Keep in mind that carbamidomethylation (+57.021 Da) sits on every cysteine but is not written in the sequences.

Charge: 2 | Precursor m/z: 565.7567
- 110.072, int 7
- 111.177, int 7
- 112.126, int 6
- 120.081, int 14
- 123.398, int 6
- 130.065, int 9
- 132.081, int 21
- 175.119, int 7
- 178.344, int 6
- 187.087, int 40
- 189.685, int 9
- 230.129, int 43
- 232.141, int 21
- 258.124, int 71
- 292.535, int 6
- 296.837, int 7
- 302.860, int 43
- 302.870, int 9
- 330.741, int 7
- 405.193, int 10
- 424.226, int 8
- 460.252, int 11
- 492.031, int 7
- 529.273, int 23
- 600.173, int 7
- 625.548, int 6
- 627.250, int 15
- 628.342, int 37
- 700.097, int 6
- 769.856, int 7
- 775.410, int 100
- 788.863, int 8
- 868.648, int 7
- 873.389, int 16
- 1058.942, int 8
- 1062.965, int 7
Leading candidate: AWFVS(ph)LDGR
Est. probability: 99%
PTMs: phosphorylation on S5
Calculated mass: 1129.4958 Da
Backbone bonds with an ion: 6 of 8
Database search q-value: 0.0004
Neutral mass: 1129.499 Da
Order not shown by the fragments: A1-W2, L6-D7
Fragment assignments: {"y7-98": 775.41, "b2": 258.12, "a2": 230.13, "y6-98": 628.34, "y5-98": 529.27, "y2": 232.14, "y7": 873.39, "y5": 627.25, "immonium F": 120.08, "y4": 460.25, "b3": 405.19, "y1": 175.12}

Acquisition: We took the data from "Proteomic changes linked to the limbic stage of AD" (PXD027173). Source organism: Homo sapiens. Sample details: material: brain tissue, entorhinal cortex; clinical group: Alzheimer's disease (Braak stage III-IV); extract: Fe(III)-IMAC phosphopeptide enrichment. Digested with trypsin. Note that the data were acquired on Q Exactive HF with HCD fragmentation.